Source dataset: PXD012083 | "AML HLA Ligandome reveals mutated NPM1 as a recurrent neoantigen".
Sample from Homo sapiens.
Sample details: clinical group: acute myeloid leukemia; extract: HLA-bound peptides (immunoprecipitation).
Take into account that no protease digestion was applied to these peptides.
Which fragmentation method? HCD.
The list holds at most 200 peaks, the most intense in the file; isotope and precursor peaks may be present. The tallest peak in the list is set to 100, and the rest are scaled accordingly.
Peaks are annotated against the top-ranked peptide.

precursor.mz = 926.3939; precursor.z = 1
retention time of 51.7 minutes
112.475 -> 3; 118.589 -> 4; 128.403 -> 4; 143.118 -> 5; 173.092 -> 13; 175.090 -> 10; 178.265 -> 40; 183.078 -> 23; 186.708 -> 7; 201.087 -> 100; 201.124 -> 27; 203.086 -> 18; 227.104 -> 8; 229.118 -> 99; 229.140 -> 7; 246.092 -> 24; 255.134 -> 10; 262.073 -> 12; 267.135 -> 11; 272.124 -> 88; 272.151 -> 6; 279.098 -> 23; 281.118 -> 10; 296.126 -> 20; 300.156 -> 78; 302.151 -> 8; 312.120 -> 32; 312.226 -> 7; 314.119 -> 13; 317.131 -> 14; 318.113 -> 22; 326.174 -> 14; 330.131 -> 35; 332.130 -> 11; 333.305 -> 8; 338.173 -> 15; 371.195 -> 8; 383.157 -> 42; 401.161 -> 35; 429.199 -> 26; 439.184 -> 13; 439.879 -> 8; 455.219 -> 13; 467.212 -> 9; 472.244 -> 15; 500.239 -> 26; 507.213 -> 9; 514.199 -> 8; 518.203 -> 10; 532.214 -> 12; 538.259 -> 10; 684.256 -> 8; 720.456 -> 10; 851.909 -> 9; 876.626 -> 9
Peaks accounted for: 201.124 [a2], 229.118 [b2], 272.124 [internal AEA], 296.126 [y2], 300.156 [b3], 312.120 [internal EAE-18], 314.119 [internal EAM-18], 317.131 [internal AMN], 330.131 [internal EAE], 332.130 [internal EAM], 429.199 [b4], 472.244 [a5], 500.239 [b5]
Peptide call: VEAEAMNY
Chance of being right: 0.98
Theoretical neutral mass: 925.3851 Da
Precursor error: +1.6 ppm
Cleavages seen: 5 of 7
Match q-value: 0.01
Taxon: Homo sapiens
Precursor neutral mass: 925.387 Da